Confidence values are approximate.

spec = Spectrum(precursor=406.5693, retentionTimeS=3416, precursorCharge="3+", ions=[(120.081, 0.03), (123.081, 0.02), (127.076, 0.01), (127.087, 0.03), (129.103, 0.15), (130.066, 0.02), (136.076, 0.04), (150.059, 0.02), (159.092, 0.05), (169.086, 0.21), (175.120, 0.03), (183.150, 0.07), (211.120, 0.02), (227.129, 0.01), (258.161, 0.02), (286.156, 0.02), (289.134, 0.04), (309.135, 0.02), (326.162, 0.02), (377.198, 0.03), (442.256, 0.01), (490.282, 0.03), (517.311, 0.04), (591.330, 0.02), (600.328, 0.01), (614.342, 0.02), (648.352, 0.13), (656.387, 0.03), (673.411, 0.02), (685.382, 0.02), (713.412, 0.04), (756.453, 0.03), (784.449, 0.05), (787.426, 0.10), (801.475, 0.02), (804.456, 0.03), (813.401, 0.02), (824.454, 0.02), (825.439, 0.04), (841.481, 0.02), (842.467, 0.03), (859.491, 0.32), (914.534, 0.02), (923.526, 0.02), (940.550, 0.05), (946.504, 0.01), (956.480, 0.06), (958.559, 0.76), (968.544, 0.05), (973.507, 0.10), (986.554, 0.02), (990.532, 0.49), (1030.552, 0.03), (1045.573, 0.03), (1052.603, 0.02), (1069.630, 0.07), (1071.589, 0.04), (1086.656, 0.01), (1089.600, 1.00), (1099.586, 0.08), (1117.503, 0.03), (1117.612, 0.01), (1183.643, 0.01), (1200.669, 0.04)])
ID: KVWRGTLARM
Estimated probability: 99%
Chemical formula: C54H92N18O12S | Error: -0.2 ppm | Explained intensity: 44% | Bond coverage: 8 of 9 | From protein: Unconventional myosin-Id (MYO1D, O94832) | Organism: Homo sapiens | Neutral mass: 1216.686 Da | Stretches of unproven order: A8-R9
Assignments:
ion	m/z
y1	150.059
y3	377.198
y4	490.282
y5	591.330
y6	648.352
y7	804.456
y8	990.532
y9	1089.600
y2-NH3	289.134
y7-NH3	787.426
y8-NH3	973.507
y9-H2O	1071.589
internal VW-CO	258.161
internal VW	286.156
internal VWR	442.256
W immonium	159.092

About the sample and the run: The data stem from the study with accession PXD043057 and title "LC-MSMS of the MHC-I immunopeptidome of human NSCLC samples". Biological source: Homo sapiens. The sample: material: lung tumor tissue; clinical group: non-small cell lung carcinoma; extract: MHC class I immunoprecipitation (W6/32), eluted peptides. The peptides went into the measurement without being digested by a protease. Source instrument: orbitrap.